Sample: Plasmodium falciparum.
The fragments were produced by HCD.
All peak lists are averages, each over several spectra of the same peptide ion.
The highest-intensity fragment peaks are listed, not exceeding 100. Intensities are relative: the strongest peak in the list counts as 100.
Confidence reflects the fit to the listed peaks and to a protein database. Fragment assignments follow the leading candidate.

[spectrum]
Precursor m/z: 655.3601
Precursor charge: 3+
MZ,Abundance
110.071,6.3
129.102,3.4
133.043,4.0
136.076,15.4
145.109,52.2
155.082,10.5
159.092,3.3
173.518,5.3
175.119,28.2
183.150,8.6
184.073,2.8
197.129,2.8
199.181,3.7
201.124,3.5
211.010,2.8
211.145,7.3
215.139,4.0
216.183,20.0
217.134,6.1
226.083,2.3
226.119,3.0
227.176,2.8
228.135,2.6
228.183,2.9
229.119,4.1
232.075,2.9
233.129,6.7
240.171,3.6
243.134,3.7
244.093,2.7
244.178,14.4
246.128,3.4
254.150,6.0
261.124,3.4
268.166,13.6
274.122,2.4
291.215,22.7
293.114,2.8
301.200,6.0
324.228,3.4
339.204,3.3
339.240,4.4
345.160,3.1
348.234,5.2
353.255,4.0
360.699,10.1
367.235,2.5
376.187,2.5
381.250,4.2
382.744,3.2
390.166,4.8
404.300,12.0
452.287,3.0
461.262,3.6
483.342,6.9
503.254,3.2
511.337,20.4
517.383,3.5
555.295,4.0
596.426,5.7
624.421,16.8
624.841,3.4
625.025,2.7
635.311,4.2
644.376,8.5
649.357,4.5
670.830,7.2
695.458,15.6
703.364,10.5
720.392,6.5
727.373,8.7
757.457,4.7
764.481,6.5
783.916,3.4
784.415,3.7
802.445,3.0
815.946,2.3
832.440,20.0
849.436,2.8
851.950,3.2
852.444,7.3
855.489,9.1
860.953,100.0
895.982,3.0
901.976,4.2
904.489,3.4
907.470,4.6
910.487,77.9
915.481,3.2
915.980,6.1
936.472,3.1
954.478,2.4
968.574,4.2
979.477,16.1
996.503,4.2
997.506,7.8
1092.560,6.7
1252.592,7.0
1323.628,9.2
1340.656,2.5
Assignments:
175.119 y1
720.392 y5
360.699 y5++
849.436 y6
996.503 y7
555.295 y8++
635.311 y9++
1340.656 y10
670.830 y10++
727.373 y11++
783.916 y12++
832.440 y13++
860.953 y14++
244.178 b1
301.200 b2
511.337 b4
624.421 b5
695.458 b6
855.489 b7
968.574 b8
461.262 y3-NH3
703.364 y5-NH3
979.477 y7-NH3
1092.560 y8-NH3
1252.592 y9-NH3
1323.628 y10-NH3
851.950 y14-H2O++
852.444 y14-NH3++
216.183 a1
483.342 a4
596.426 a5
649.357 p-H2O+++
155.082 int. GP
183.150 int. PL-CO
199.181 int. LL-CO
211.145 int. PL
226.083 int. EN-H2O
227.176 int. LL
232.075 int. AC[Carbamidomethyl]
244.093 int. EN
246.128 int. C[Carbamidomethyl]L-CO
268.166 int. GPL
274.122 int. C[Carbamidomethyl]L
324.228 int. PLL
345.160 int. LAC[Carbamidomethyl]
381.250 int. GPLL
133.043 imm. C(cam)
145.109 intact tag
784.415 y12++ isotope
Assignment: [iTRAQ4plex]-VGPLLAC[Carbamidomethyl]LFENQFRR
Est. probability: 99%
Modified residues: an iTRAQ 4-plex tag on the N-terminus and carbamidomethylation on C7
Cleavages seen: 11 of 14
Order not shown by the fragments: N11-R14